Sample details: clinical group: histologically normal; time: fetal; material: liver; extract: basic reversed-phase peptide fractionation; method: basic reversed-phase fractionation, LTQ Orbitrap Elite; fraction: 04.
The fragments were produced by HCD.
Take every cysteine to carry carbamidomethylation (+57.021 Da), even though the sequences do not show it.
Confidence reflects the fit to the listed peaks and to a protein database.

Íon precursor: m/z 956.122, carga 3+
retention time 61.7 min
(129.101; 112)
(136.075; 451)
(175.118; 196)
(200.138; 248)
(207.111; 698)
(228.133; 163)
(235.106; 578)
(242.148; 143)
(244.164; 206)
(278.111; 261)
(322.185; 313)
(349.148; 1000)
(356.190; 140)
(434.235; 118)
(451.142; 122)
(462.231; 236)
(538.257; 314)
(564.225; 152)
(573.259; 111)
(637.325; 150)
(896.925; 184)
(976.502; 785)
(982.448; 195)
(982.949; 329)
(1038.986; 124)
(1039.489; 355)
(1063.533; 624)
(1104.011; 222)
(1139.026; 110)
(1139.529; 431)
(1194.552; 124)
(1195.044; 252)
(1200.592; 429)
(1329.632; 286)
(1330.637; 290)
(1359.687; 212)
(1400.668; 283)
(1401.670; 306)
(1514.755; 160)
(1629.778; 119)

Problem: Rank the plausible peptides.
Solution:
- AYNLQAELGDYDLAEHSPELVSEFR (confident, 99%)

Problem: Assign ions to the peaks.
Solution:
349.148: b3
976.502: y8
207.111: a2
1063.533: y9
235.106: b2
136.075: imm(Y)
1200.592: y10
982.949: y17++ iso1
538.257: y4
322.185: y2
1401.670: y12 iso1
1330.637: y11 iso1
1329.632: y11
1400.668: y12
278.111: int. YN
1195.044: y21-NH3++ iso1
200.138: int. NL-CO
462.231: b4
175.118: y1
982.448: y17++
228.133: int. NL
637.325: y5
242.148: int. LQ
356.190: int. NLQ
1194.552: y21-NH3++
1038.986: y18++
451.142: int. GDYD
434.235: a4
573.259: b5-NH3
1139.026: y20++